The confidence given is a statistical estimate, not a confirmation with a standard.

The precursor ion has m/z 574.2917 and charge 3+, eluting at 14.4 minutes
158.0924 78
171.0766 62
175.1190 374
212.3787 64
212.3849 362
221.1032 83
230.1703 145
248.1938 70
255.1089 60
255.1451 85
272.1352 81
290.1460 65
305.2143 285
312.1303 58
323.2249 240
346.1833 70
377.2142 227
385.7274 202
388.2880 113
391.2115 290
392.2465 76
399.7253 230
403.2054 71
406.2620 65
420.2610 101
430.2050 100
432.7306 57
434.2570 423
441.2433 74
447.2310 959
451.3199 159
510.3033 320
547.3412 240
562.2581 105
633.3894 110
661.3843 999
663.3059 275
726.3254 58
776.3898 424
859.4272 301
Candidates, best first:
1. [TMTpro]-ELNHM[Oxidation]LTDTGNR - high, 99%
Mods: a TMTpro tag on the N-terminus and oxidation on M5; Molecular formula: C64[13C]7H118N20[15N]2O25S; Mass error: -0.1 ppm; Explained intensity: 66%; Bond coverage: 10 of 11; Protein's organism: Rattus norvegicus; Observed mass: 1719.853 Da
Marked peaks: y1 175.1190, y3 346.1833, y4 447.2310, y5 562.2581, y6 663.3059, y7 776.3898, b1 434.2570, b2 547.3412, b3 661.3843, b4²⁺ 399.7253, y1-NH3 158.0924, y2-NH3 272.1352, y4-NH3 430.2050, y8-CH4SO 859.4272, b4-NH3²⁺ 391.2115, a1 406.2620, a3 633.3894, whole tag 305.2143

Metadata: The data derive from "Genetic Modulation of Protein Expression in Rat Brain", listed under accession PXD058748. The sample is from Rattus norvegicus. Recorded for this sample: material: whole brain. Proteins were subjected to digestion with trypsin. Spectra from Orbitrap Fusion, fragmentation method HCD.